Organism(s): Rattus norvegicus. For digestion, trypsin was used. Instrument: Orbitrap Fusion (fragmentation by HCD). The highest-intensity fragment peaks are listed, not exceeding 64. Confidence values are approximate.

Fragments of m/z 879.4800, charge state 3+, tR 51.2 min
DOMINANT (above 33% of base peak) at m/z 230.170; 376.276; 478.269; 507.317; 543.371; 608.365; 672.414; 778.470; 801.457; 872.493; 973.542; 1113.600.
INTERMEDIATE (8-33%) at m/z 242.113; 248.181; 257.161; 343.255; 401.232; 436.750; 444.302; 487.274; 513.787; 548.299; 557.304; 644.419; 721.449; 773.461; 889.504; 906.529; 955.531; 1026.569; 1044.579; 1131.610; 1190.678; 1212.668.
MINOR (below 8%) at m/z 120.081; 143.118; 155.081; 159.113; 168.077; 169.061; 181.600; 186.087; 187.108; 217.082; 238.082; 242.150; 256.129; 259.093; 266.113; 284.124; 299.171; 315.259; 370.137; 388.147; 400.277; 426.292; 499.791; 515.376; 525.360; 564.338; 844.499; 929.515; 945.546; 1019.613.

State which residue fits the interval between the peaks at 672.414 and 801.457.
Peak-to-peak difference 129.043; matches glutamate (E), residue mass 129.043.

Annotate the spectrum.
y1 at 376.276, y2 at 507.317, y3 at 608.365, y4 at 721.449, y5 at 778.470, y6 at 906.529, y7 at 1019.613, y10 at 1190.678, b1 at 343.255, b2 at 444.302, b3 at 543.371, b4 at 672.414, b5 at 801.457, b6 at 872.493, b7 at 973.542, b8 at 1044.579, b9 at 1131.610, y6-17 at 889.504, b2-18 at 426.292, b3-18 at 525.360, b7-18 at 955.531, b8-18 at 1026.569, b9-18 at 1113.600, b10-18 at 1212.668, a1 at 315.259, a3 at 515.376, a4 at 644.419, a5 at 773.461, a6 at 844.499, a7 at 945.546, int SV-28 at 159.113, int QG at 186.087, int SV at 187.108, int SE at 217.082, int LQ at 242.150, int EE at 259.093, int GLQ at 299.171, cleaved tag at 230.170

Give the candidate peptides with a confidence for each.
[TMT6plex]-LTVEEATASVSEGGGLQGITMK[TMT6plex]
Estimated probability: 0.99

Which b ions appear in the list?
b1, b2, b3, b4, b5, b6, b7, b8 and b9.

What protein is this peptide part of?
Calcium dependent secretion activator 2 (Cadps2, A0A8I6GDI0), residues 1278 to 1299; number of other genes with the same peptide: 1.